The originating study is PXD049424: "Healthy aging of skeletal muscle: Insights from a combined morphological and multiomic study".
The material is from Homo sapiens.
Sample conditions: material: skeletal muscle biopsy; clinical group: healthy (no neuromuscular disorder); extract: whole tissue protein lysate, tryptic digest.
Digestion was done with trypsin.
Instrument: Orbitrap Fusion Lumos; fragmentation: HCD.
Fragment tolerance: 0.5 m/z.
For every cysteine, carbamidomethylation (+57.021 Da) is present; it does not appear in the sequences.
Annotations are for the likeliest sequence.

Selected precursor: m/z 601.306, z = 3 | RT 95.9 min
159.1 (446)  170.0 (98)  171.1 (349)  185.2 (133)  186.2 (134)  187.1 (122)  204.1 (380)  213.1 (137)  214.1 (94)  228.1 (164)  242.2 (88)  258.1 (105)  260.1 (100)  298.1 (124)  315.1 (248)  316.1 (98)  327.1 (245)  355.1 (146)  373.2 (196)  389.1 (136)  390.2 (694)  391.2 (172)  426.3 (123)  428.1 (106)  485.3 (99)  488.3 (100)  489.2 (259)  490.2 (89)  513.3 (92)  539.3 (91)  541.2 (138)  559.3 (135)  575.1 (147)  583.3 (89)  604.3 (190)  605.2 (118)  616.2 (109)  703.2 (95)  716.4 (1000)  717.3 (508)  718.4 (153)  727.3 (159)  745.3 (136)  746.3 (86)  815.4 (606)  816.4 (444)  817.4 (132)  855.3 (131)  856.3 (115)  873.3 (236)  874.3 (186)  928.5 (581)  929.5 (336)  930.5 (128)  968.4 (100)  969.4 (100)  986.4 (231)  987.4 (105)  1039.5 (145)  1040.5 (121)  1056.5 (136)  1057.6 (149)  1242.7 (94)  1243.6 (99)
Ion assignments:
imm W	159.1
b2	171.1
y2	204.1
b3	258.1
b4-H2O	355.1
b4	373.2
y3	390.2
y3 isotope	391.2
b8-H2O++	428.1
y4	489.2
y4 isotope	490.2
b6-H2O	541.2
b6	559.3
y5	604.3
y6	717.3
y6 isotope	718.4
b7-H2O	727.3
b7	745.3
b7 isotope	746.3
b8-H2O	855.3
b8	873.3
b9-H2O	968.4
b9	986.4
b9 isotope	987.4
y9	1057.6
y10	1243.6
Proposed sequence: GLSDGEWQLVLN(+0.98)VWGK [95%]
Modifications: deamidation on N12
Source protein: Myoglobin (MB, P02144)